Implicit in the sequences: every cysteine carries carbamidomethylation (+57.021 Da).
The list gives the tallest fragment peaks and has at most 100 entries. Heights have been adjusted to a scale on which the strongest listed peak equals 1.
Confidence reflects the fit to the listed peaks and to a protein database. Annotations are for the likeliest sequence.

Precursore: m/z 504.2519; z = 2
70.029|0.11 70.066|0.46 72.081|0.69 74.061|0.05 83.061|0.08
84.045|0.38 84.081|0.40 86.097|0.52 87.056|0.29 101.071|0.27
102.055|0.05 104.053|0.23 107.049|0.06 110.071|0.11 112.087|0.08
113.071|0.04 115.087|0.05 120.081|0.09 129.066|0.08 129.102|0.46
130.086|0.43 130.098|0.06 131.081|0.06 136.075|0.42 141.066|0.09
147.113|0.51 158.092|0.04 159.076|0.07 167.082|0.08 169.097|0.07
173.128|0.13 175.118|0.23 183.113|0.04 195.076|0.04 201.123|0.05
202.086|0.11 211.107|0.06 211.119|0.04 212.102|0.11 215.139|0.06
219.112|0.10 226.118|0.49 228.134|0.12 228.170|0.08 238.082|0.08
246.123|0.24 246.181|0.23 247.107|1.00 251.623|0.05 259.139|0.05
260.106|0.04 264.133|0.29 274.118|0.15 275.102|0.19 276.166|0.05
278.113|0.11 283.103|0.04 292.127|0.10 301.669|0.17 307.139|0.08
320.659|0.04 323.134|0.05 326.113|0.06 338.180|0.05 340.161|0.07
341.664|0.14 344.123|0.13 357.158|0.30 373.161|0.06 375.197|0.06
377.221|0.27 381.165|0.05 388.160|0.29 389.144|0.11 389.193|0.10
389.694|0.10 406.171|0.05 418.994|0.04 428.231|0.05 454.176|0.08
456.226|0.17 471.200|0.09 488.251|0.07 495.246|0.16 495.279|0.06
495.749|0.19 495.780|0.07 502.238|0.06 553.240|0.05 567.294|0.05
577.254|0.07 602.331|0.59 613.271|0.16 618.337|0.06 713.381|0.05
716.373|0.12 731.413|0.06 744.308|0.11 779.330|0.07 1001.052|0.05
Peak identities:
70.066: imm. P
72.081: imm. V
84.045: imm. Q-17
84.081: imm. K-17
87.056: imm. N
101.071: a1
104.053: imm. M
129.102: y1-18
130.086: y1-17
136.075: imm. Y
147.113: y1
212.102: internal NP
226.118: internal PQ
228.170: y2-18
246.181: y2
260.106: internal QM
264.133: a2
274.118: b2-18
275.102: b2-17
278.113: internal YN
292.127: b2
301.669: y5^2
340.161: internal NPQ
357.158: internal PQM
377.221: y3
388.160: b3-18
389.144: b3-17
406.171: b3
456.226: internal PQMV
471.200: internal NPQM
488.251: y4-17
495.246: precursor-18^2
495.749: precursor-18^2 iso1
602.331: y5
613.271: b5-18
716.373: y6
744.308: b6-18
Best candidate: QYNPQMVK
Chance of being right: 99%
Modified residues: none
Formula: C44H70N12O13S
Theoretical neutral mass: 1006.4906 Da
Precursor error: -1.3 ppm
Observed mass: 1006.489 Da
Order taken from the database: Q1-Y2, P4-Q5

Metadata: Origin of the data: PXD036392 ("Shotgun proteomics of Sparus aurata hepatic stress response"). Biological source: Sparus aurata. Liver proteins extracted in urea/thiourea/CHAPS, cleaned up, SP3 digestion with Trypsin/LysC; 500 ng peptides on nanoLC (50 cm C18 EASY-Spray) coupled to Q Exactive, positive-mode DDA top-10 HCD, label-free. The sample: material: liver; trial: overcrowding; time: 54 days. enzyme=trypsin. MS/MS acquired on Q Exactive.